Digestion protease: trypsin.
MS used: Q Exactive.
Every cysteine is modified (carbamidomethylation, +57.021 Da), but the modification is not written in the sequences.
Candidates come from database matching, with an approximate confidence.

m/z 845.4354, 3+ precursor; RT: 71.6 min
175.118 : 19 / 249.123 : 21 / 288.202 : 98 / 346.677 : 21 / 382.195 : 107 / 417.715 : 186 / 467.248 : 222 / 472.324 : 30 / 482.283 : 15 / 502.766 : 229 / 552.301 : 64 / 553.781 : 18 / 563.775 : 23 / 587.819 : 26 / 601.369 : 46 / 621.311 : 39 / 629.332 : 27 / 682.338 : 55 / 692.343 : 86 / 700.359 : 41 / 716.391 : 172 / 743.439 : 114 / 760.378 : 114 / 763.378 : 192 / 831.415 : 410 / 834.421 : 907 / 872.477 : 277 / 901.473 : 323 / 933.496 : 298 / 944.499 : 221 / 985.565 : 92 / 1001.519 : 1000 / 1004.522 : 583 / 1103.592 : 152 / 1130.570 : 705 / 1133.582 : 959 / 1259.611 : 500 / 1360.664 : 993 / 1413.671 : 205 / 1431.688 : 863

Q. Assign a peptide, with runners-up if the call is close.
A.
* HNALNAAAAVAVATEEGIDDEAILR: 99%

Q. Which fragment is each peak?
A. y_1 175.118, y_2 288.202, b_7++ 346.677, b_8++ 382.195, b_9++ 417.715, b_10++ 467.248, y_4 472.324, b_11++ 502.766, b_12++ 552.301, b_13++ 587.819, y_5 601.369, b_6 621.311, b_14-H2O++ 629.332, b_7 692.343, y_6 716.391, b_8 763.378, y_7 831.415, b_9 834.421, b_10 933.496, y_8 944.499, y_9 1001.519, b_11 1004.522, b_12 1103.592, y_10 1130.570, y_23-NH3++ 1133.582, y_11 1259.611, y_12 1360.664, y_13-H2O 1413.671, y_13 1431.688

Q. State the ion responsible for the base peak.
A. m/z 1001.519 represents y_9, namely the last 9 residues (GIDDEAILR), charge 1+.

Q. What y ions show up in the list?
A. y1, y2, y4, y5, y6, y7, y8, y9, y10, y11, y12 and y13.

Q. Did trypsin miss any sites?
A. Count: 0.